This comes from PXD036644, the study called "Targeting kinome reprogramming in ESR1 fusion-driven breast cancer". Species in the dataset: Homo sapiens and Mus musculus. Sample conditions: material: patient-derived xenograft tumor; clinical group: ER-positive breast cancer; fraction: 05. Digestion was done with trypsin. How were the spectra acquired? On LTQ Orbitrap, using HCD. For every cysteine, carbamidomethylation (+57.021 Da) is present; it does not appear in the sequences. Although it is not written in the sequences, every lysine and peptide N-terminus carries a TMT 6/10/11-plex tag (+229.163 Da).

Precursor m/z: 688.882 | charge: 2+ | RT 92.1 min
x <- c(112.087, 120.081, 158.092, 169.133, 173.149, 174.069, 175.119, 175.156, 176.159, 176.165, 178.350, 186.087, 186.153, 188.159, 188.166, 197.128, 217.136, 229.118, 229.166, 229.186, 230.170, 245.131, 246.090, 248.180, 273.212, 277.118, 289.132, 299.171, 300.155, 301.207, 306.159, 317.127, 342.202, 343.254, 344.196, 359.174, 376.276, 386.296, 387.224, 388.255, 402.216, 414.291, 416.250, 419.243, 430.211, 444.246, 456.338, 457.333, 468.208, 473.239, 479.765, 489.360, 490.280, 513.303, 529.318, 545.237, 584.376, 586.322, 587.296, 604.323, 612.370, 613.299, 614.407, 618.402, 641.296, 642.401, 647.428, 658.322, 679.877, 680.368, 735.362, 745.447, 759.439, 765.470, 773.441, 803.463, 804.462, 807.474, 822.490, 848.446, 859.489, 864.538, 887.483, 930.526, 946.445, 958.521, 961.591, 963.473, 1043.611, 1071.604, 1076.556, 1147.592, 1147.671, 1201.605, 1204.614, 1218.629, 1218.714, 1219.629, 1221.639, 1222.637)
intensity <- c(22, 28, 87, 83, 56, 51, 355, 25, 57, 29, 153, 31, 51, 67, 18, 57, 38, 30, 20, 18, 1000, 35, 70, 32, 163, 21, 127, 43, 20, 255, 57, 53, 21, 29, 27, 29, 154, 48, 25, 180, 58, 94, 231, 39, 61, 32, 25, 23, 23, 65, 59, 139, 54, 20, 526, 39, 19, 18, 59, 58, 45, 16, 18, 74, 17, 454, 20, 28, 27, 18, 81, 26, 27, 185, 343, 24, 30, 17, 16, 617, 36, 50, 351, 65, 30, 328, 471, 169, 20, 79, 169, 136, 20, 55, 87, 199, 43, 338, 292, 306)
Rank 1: AIDLMNALMR, firm
Monoisotopic mass: 1375.7519 Da; Matched intensity: 59%; Measured neutral mass: 1375.749 Da; Order not fixed by the main ion series: none
Marked peaks: R-NH3 immonium = 112.087; y1-NH3 = 158.092; y1 = 175.119; int. NA = 186.087; int. LM-CO = 217.136; int. ID = 229.118; tag ion = 230.170; int. LM = 245.131; int. MN = 246.090; a1 = 273.212; y2-NH3 = 289.132; int. NAL = 299.171; b1 = 301.207; y2 = 306.159; int. MNA = 317.127; int. IDL = 342.202; int. LMN = 359.174; a2 = 386.296; y3-NH3 = 402.216; b2 = 414.291; y3 = 419.243; int. LMNA = 430.211; y8-H2O++ = 473.239; y4 = 490.280; b3 = 529.318; y5-NH3 = 587.296; y5 = 604.323; a4 = 614.407; b4 = 642.401; precursor-H2O++ = 679.877; precursor-NH3++ = 680.368; y6 = 735.362; a5 = 745.447; b5 = 773.441; y7 = 848.446; a6 = 859.489; b6 = 887.483; a7 = 930.526; y8-NH3 = 946.445; b7 = 958.521; y8 = 963.473; a8 = 1043.611; b8 = 1071.604; y9 = 1076.556